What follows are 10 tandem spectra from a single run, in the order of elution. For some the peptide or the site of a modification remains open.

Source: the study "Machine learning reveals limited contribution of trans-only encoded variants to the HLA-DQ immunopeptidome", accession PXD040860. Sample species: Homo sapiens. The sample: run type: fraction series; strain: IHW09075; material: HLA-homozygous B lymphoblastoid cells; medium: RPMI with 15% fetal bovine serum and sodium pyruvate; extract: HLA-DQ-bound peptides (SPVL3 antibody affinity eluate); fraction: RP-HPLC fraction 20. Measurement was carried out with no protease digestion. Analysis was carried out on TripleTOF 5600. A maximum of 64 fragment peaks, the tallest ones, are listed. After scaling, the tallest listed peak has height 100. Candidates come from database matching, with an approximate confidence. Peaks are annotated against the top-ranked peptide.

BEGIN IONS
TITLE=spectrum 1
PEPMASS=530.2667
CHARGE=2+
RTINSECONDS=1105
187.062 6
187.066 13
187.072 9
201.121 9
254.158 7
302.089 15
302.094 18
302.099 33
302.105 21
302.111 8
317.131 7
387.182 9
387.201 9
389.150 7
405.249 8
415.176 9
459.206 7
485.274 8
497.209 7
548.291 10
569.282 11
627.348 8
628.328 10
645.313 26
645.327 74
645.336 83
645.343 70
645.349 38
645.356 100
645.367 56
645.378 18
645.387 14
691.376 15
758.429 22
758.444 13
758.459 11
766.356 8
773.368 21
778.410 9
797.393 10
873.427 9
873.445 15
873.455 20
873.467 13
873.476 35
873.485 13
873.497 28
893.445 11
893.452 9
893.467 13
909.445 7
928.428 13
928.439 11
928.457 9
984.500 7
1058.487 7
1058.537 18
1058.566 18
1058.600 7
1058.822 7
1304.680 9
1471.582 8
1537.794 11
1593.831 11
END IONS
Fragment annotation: 187.07 [b2], 302.10 [b3], 415.18 [b4], 548.29 [y4], 627.35 [y5-H2O], 628.33 [y5-NH3], 645.34 [y5], 758.43 [y6], 797.39 [b7], 873.45 [y7], 928.43 [b8], 984.50 [y8-H2O]
Hits:
1. GEDIPREML, 99%
Chemical formula: C44H74N12O16S | Calculated mass: 1058.5066 Da | Error: +11.5 ppm | Explained intensity: 20%

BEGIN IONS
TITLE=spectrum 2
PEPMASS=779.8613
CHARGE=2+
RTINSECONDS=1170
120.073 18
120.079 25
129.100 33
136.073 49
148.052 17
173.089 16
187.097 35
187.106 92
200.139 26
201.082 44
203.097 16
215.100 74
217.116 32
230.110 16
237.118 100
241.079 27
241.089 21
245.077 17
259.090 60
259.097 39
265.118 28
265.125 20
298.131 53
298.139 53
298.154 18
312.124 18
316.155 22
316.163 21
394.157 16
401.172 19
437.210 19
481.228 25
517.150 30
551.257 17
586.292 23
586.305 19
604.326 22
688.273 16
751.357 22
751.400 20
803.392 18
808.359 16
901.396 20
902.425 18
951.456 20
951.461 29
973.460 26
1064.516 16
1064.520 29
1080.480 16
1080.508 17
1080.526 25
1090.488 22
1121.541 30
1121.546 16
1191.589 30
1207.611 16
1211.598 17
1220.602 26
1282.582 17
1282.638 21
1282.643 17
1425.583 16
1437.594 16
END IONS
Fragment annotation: 120.08 [Imm-F], 136.07 [Imm-Y], 187.11 [a2], 215.10 [b2], 259.09 [y2-H2O], 298.14 [b3-H2O], 316.16 [b3], 751.36 [y6], 808.36 [b7], 951.46 [y8], 1064.52 [b9], 1080.48 [y9], 1211.60 [b10], 1282.58 [b11]
Hits:
1. DVTYEEAKQFAEE, 99%
Chemical formula: C68H99N15O27 | Calculated mass: 1557.6835 Da | Error: +15.7 ppm | Explained intensity: 29%

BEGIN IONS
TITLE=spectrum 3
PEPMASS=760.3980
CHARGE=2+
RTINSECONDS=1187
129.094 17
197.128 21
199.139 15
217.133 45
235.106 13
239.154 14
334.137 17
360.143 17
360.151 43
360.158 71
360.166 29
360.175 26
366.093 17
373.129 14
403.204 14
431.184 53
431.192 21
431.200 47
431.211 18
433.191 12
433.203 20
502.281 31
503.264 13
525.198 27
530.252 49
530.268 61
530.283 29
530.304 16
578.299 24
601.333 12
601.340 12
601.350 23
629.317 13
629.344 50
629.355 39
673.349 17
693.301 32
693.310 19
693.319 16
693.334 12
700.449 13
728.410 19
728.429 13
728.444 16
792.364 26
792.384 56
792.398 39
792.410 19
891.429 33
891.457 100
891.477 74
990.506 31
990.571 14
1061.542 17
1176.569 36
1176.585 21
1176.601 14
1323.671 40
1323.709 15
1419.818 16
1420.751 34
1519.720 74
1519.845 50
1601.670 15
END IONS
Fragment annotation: 197.13 [b2], 334.14 [internal-FDA], 360.15 [internal-PFD], 431.19 [internal-PFDA], 433.20 [internal-FDAV], 530.25 [internal-PFDAV], 530.27 [b5], 578.30 [y6], 601.33 [a6], 629.32 [b6], 693.30 [y7], 728.41 [b7], 792.36 [y8], 891.43 [y9], 990.51 [y10], 1061.54 [y11], 1176.57 [y12], 1323.67 [y13], 1420.75 [y14]
Hits:
1. VPFDAVVVDKSTGEG, 98%
Chemical formula: C67H106N16O24 | Calculated mass: 1518.7566 Da | Error: +16.3 ppm | Explained intensity: 30%

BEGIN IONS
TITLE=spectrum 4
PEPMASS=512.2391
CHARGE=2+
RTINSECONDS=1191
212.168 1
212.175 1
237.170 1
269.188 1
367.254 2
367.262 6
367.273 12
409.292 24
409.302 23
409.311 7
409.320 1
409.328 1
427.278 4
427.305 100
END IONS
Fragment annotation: none made
Hits:
1. VEFEDGSQL, 30%
2. VEFEDGSQI, 30%
These differ only by I and L, which have the same mass.

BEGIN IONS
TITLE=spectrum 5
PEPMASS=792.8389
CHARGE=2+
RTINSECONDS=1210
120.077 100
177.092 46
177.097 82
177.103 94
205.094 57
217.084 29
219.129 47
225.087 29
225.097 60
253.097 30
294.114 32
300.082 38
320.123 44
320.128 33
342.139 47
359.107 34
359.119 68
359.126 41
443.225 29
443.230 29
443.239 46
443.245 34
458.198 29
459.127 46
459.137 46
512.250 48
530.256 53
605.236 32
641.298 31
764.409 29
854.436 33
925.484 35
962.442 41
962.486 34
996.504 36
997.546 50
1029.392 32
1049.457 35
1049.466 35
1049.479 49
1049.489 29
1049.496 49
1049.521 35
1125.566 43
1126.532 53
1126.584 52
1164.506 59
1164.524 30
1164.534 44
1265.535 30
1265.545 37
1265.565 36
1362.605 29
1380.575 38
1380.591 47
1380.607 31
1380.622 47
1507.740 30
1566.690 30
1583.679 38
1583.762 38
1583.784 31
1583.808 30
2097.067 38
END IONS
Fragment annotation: 177.10 [a2], 205.09 [b2], 219.13 [y2], 320.12 [b3], 443.23 [y4], 512.25 [y5-H2O], 530.26 [y5], 605.24 [b6-H2O], 641.30 [y6-H2O], 962.44 [y9], 1049.46 [y10], 1164.51 [y11], 1265.54 [y12], 1380.58 [y13]
Hits:
1. GFDTDSSCLESHSSL, 99%
Chemical formula: C64H97N17O28S | Calculated mass: 1583.6410 Da | Error: +14.1 ppm | Explained intensity: 24%

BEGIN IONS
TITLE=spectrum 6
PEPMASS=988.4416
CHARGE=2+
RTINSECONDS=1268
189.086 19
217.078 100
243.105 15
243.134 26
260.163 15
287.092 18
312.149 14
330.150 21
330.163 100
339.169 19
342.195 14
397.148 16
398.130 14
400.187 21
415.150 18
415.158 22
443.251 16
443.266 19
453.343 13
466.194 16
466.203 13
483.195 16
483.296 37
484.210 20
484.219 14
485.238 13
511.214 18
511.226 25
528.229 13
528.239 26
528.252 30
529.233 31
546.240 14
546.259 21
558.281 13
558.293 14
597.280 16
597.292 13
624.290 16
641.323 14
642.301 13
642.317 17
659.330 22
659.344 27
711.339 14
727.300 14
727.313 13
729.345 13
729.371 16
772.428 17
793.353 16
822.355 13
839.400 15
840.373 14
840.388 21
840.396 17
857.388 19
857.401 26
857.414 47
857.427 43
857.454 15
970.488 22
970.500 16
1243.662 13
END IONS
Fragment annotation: 217.08 [a2], 857.39 [y14-H2O++], 1243.66 [y10]
Hits:
1. EDDEDEDSTVFDIKYR, 60%

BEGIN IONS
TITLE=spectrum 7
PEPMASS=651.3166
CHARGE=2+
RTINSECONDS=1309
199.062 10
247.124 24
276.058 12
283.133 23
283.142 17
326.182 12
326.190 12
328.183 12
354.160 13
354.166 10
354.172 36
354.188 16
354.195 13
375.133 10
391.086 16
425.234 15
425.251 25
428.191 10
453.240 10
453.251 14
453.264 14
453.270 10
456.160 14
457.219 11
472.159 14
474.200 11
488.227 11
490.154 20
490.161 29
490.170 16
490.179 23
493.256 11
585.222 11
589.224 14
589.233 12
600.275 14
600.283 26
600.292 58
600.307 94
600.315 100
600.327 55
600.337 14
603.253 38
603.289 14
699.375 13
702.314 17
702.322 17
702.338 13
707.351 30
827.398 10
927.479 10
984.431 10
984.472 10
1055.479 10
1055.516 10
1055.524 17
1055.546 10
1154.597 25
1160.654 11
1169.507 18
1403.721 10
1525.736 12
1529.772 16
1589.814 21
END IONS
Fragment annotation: 247.12 [y2], 585.22 [b6-H2O], 600.29 [y7], 603.25 [b6], 699.38 [y8], 702.31 [b7], 984.43 [b11], 1055.48 [b12], 1154.60 [b13]
Hits:
1. IDDGCVVPGAGAVE, 90%
Chemical formula: C54H88N14O21S | Calculated mass: 1300.5969 Da | Error: +16.7 ppm | Explained intensity: 17%

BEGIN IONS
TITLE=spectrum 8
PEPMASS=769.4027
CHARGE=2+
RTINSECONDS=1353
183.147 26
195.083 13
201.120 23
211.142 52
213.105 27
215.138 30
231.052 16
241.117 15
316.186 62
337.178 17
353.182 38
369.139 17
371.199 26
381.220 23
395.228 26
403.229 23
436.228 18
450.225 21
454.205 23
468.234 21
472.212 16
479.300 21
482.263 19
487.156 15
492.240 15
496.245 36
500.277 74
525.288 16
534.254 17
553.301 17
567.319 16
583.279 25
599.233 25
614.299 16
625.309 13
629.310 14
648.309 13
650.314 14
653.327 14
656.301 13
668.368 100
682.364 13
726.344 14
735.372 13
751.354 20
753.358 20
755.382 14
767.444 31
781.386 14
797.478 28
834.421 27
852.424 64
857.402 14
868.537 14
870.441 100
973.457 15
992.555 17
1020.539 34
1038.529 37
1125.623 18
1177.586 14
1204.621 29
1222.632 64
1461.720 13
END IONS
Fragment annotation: 195.08 [b2-H2O], 201.12 [y2-H2O], 316.19 [y3], 353.18 [internal-PAPS], 371.20 [internal-SPVS], 381.22 [internal-PSPV], 403.23 [y4], 482.26 [y5-H2O], 496.25 [b5], 500.28 [y5], 553.30 [y6-H2O], 583.28 [b6], 668.37 [y7], 753.36 [b8-H2O], 767.44 [y8], 852.42 [b9-H2O], 870.44 [b9], 1020.54 [b11-H2O], 1038.53 [b11], 1204.62 [b13-H2O], 1222.63 [b13]
Hits:
1. DPSPVSSTVPAPSPLS, 90%
Chemical formula: C67H108N16O25 | Calculated mass: 1536.7672 Da | Error: +15.4 ppm | Explained intensity: 52%

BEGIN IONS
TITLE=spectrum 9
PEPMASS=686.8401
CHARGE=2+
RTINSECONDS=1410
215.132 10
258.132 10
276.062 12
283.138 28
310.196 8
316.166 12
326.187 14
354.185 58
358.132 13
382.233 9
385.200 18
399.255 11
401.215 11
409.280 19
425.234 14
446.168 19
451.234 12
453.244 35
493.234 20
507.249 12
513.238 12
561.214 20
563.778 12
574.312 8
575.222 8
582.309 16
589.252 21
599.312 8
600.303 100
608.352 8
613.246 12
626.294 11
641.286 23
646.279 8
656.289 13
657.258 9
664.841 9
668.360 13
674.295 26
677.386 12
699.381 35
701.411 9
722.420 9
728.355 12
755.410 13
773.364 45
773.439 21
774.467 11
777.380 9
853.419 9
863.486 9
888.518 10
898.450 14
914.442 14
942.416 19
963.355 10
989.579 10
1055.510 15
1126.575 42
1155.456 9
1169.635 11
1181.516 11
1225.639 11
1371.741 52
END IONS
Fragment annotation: 354.19 [internal-PGAGA], 575.22 [b6], 600.30 [y7], 656.29 [b7-H2O], 674.30 [b7], 699.38 [y8], 773.36 [b8], 1055.51 [b12]
Hits:
1. AIDDGCVVPGAGAVE, 90%
Chemical formula: C57H93N15O22S | Calculated mass: 1371.6340 Da | Error: +23.0 ppm | Explained intensity: 27%

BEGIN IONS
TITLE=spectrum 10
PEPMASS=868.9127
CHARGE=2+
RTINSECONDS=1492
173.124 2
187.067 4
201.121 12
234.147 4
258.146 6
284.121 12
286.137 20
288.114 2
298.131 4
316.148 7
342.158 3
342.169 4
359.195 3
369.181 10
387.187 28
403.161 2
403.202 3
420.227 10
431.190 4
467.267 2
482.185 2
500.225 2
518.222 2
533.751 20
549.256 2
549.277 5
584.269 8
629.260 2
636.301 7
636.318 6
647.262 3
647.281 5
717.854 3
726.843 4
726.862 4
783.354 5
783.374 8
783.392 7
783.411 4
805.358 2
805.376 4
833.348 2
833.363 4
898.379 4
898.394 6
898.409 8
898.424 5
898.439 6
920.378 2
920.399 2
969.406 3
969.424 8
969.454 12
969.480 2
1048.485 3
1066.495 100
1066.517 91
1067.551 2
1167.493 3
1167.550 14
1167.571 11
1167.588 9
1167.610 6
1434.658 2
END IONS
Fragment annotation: 284.12 [y3-H2O], 286.14 [internal-LDG], 288.11 [b3], 783.39 [b8], 898.41 [b9], 969.45 [b10], 1048.49 [b11-H2O], 1066.50 [b11]
Hits:
1. DTAPLDGIDAPGSQPEPG, 90%
Chemical formula: C73H113N19O30 | Calculated mass: 1735.7901 Da | Error: +12.0 ppm | Explained intensity: 30%